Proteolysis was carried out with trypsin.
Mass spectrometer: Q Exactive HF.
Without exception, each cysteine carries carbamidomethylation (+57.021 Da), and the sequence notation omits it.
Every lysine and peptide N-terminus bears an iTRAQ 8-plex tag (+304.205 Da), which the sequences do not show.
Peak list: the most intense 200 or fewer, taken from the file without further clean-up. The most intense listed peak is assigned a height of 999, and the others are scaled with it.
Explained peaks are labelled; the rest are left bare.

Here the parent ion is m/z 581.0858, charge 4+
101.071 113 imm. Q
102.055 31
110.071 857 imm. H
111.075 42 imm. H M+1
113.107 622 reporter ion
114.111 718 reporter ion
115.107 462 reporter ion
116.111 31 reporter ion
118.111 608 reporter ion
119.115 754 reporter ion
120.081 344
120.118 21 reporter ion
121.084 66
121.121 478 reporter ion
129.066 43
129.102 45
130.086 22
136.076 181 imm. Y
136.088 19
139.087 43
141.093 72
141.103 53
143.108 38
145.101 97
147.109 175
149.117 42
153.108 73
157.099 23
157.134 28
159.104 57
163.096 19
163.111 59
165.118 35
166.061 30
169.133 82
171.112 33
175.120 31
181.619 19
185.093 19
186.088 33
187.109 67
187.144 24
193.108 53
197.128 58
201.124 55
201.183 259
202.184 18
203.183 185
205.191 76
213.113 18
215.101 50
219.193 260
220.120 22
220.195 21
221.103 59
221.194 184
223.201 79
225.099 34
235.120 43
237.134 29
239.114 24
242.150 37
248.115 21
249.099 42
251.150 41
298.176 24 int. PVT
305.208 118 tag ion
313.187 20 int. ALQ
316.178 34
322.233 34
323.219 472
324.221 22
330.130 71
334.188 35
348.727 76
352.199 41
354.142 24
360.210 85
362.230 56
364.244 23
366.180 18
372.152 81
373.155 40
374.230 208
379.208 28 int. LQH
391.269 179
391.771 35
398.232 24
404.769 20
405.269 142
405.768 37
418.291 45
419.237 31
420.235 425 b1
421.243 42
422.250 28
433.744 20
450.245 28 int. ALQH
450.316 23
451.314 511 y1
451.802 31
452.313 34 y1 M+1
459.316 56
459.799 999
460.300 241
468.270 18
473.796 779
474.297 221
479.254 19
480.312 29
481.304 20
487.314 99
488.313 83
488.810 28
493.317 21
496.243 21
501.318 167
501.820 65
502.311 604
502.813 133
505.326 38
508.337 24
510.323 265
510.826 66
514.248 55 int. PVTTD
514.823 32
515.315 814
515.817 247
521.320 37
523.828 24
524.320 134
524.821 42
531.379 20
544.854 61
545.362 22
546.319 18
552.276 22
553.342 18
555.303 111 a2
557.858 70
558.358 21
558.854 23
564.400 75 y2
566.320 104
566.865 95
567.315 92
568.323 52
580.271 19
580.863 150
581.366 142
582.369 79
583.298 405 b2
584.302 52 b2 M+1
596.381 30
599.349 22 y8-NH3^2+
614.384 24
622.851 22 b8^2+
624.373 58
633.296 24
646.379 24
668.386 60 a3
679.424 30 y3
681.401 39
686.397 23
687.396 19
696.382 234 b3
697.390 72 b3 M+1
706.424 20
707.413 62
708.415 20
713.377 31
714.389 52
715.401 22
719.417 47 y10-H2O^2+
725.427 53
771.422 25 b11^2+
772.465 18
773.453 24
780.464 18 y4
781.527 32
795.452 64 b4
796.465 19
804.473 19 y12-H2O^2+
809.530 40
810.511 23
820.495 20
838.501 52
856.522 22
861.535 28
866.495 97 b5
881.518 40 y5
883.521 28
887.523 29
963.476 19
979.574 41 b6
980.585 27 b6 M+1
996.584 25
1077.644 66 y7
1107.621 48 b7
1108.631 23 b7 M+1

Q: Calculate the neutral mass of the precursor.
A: The expression (m/z − 1.00728) × 4 evaluates to 2320.314 Da.

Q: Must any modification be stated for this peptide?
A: Negative.

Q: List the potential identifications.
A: DYIVALQHPVTTDIK
Estimated probability: 99%
Next best: -

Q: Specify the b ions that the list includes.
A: b1, b2, b3, b4, b5, b6, b7, b8 and b11.

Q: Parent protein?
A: Bifunctional UDP-N-acetylglucosamine 2-epimerase/N-acetylmannosamine kinase (GNE, A0A452G8I9), residues 213 to 227.

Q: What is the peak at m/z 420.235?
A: m/z 420.235, ion b1, the first residue (D), charge 1+.

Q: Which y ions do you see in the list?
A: y1, y2, y3, y4, y5 and y7.